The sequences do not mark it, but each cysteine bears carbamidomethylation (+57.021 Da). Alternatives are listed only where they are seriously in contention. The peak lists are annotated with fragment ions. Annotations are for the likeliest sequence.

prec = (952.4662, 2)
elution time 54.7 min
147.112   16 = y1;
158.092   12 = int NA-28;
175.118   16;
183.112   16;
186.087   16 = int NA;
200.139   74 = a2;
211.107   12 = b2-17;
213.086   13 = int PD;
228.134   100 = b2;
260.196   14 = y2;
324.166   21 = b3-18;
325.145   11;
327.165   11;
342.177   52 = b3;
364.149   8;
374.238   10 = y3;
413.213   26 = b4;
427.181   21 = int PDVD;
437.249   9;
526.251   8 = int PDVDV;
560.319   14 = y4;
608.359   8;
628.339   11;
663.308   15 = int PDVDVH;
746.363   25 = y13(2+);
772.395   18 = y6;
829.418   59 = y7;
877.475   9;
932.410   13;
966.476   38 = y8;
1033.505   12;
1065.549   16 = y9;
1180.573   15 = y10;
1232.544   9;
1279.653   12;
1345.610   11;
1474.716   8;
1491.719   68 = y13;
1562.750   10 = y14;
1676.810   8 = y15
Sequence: NLNAPDVDVHGPDWNLK, 99%
Molecular formula: C84H126N24O27; Precursor mass error: -2.4 ppm; Explained intensity: 81%; From protein: Neuroblast differentiation-associated protein AHNAK (AHNAK, Q09666); Residues whose order the peaks leave open: N1-L2, P5-V7, P12-D13

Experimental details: Taxon: Homo sapiens. Sample conditions: clinical group: rheumatoid arthritis; material: CD14+ monocytes; treatment: tocilizumab; time: 4 months; method: LC-MS/MS Q Exactive. Method used for fragmentation: HCD.